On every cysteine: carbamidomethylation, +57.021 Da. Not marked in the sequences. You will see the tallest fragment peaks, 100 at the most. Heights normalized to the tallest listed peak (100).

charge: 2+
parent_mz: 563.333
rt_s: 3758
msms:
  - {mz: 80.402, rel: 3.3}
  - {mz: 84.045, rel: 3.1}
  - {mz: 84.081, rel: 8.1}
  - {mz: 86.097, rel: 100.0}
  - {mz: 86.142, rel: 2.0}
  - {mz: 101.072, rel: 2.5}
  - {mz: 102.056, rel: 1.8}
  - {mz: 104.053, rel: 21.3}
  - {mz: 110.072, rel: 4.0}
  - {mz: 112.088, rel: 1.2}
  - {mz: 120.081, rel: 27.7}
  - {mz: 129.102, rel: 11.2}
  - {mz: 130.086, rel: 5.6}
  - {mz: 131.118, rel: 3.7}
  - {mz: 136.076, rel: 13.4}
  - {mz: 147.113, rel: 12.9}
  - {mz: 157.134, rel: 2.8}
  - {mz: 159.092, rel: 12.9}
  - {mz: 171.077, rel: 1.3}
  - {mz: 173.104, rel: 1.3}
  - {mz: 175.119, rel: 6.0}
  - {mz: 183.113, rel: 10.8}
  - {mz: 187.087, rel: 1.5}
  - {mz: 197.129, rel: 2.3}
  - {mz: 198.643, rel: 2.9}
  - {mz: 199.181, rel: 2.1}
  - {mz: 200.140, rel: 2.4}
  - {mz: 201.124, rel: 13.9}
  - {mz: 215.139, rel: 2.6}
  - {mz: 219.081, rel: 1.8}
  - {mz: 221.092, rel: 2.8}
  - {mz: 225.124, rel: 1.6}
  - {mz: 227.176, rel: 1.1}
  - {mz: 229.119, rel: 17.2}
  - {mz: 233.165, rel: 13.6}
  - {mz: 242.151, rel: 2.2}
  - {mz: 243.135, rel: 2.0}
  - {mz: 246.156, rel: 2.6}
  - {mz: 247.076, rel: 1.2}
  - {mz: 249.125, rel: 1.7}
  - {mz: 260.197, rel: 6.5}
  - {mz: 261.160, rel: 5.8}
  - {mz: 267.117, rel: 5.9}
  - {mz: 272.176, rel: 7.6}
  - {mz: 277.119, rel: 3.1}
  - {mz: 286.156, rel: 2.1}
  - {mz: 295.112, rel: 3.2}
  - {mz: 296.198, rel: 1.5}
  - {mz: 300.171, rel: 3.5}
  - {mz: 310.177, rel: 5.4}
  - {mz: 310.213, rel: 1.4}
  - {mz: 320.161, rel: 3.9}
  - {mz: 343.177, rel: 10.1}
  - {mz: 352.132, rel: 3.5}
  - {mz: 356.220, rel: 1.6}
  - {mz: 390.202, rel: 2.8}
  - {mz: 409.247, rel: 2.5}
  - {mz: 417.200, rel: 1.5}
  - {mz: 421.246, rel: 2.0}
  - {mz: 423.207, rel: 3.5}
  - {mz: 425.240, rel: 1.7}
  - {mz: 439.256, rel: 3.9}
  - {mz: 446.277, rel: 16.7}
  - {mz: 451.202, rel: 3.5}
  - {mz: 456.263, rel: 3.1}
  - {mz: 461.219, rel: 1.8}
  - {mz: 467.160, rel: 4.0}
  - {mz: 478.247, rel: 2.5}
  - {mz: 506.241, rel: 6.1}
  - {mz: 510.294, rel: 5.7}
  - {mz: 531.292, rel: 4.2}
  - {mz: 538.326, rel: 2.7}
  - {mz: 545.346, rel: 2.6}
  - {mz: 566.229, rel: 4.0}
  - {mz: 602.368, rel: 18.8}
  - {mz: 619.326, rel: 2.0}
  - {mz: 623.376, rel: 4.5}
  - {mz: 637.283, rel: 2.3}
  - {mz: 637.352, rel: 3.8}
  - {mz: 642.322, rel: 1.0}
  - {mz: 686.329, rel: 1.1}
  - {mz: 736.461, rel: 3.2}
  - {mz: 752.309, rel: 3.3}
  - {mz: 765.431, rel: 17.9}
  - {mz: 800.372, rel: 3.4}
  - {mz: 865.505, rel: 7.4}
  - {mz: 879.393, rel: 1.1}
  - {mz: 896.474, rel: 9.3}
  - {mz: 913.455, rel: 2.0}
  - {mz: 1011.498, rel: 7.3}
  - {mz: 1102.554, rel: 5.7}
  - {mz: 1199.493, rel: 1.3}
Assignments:
m/z 147.113: y1
m/z 310.177: y2
m/z 409.247: y3
m/z 510.294: y4
m/z 623.376: y5
m/z 736.461: y6
m/z 865.505: y7
m/z 261.160: b2
m/z 390.202: b3
m/z 129.102: y1-H2O
m/z 130.086: y1-NH3
m/z 233.165: a2
m/z 356.220: int. EII
m/z 84.045: E-H2O immonium
m/z 84.081: K-NH3 immonium
m/z 86.097: L/I immonium
m/z 102.056: E immonium
m/z 120.081: F immonium
m/z 136.076: Y immonium
What it could be:
- LFEIITVYK: firm, 99%
Modified residues: none | Formula: C56H88N10O14 | Calculated monoisotopic mass: 1124.6481 Da | Backbone bonds with an ion: 7 of 8 | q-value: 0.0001 | Source protein: Uncharacterized protein (FUT82_11700, A0A0B7GUJ0) | Precursor neutral mass: 1124.651 Da
Probably mixed in: LDMYGVWIK/2 at m/z 562.80, with b2 229.119, y2 260.197, y3 446.277, y4 545.346, y5 602.368, y6 765.431, y7 896.474, y8 1011.498

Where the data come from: Cleaved with trypsin. Recorded on Q Exactive.